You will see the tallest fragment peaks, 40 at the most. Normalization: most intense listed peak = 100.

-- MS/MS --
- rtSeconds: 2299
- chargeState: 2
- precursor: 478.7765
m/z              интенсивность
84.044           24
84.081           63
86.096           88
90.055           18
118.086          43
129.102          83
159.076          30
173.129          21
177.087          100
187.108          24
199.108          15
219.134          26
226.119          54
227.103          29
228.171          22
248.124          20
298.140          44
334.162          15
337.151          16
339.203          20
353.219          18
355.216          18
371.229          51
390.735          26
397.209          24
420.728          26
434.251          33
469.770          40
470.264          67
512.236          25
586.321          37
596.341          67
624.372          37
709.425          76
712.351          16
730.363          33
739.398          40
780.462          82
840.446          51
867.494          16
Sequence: KLEPQIASA
Certainty: 99%
Lower-ranked matches: nothing close
PTMs: none
Monoisotopic mass: 955.5338 Da
Intensity explained: 64%
Bonds covered: 5 of 8
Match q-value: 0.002
Protein: Perilipin-3 (PLIN3, O60664)
Residues: 84-92
Taxon: Homo sapiens
Order not fixed by the main ion series: K1-E3, P4-Q5
Labelled peaks: 90.055 -> y1 | 177.087 -> y2 | 248.124 -> y3 | 586.321 -> y6 | 371.229 -> b3 | 596.341 -> b5 | 709.425 -> b6 | 355.216 -> b6^2+ | 780.462 -> b7 | 390.735 -> b7^2+ | 867.494 -> b8 | 434.251 -> b8^2+ | 159.076 -> y2-H2O | 353.219 -> b3-H2O | 469.770 -> prec-H2O^2+ | 470.264 -> prec-NH3^2+ | 199.108 -> int(EP-CO) | 226.119 -> int(PQ) | 227.103 -> int(EP) | 339.203 -> int(PQI) | 84.044 -> imm. E-H2O | 84.081 -> imm. K-NH3 | 86.096 -> imm. L/I

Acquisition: The sample material stems from Homo sapiens. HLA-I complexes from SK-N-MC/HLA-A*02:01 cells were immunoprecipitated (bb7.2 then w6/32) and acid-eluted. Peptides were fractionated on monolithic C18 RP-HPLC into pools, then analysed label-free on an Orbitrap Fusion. Conditions of this sample: run type: fraction series; strain: SK-N-MC expressing HLA-A*02:01; material: cells; health: Ewing sarcoma; treatment: interferon gamma; dose: 100 IU/mL; time: 24 h; extract: HLA class I peptides (bb7.2 immunoprecipitation); fraction: 2. Take into account that no protease digestion was applied to these peptides. The measurements used Orbitrap Fusion as the mass spectrometer and HCD for fragmentation.